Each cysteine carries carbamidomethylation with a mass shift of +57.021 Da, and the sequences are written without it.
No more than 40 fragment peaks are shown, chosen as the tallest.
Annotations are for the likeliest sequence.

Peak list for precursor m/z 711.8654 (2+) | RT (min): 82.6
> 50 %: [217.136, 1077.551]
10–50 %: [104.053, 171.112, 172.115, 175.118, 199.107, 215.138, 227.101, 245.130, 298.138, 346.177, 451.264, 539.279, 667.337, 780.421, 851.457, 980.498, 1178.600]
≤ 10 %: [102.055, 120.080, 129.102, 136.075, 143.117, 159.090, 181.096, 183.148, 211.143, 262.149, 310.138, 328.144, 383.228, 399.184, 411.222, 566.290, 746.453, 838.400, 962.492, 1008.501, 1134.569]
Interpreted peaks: a2 217.136, y9 1077.551, b2 245.130, y7 851.457, y3 451.264, int PE 227.101, int TP 199.107, y8 980.498, y5 667.337, y6 780.421, y1 175.118, int PEA 298.138, y10 1178.600, y9^2 539.279, int TP-CO 171.112, b3 346.177, imm M 104.053, int IT 215.138, y4 566.290, imm Y 136.075, imm E 102.055, int TPEA 399.184, int TP-H2O 181.096, int PEAL 411.222, y8-H2O 962.492
Candidates, best first:
1) MITPEALTDYIR: 99%
Precursor error: -4.4 ppm
Share of listed intensity explained: 85%
Cleavages seen: 9 of 11
Source protein: BolA-like protein (NITMOv2_4089, A0A0K2GHR8)
Protein positions: 1-12
Protein's organism: Nitrospira moscoviensis
Neutral mass: 1421.716 Da
Residues whose order the peaks leave open: M1-I2, Y10-I11

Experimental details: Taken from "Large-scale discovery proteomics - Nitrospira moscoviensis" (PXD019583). In terms of species, the sample is from Nitrospira moscoviensis. Soluble proteins: bead/sonication lysis, TCA precipitation, urea, DTT/IAM, trypsin, high pH RP fractionation (8 fractions). Membranes: French press, ultracentrifugation, DDM solubilisation, LysC/trypsin/chymotrypsin digests, Oasis HLB. Nano-LC DDA on Q Exactive Plus, duplicate injections. Sample conditions: run type: fraction series; strain: M-1; genome: NZ_CP011801.1; material: cells; medium: NOB mineral salts medium with nitrite; setting: membrane bioreactor, steady state; extract: soluble protein fraction, high pH reversed-phase fractionated; fraction: high pH fraction 6. The proteins underwent trypsin digestion.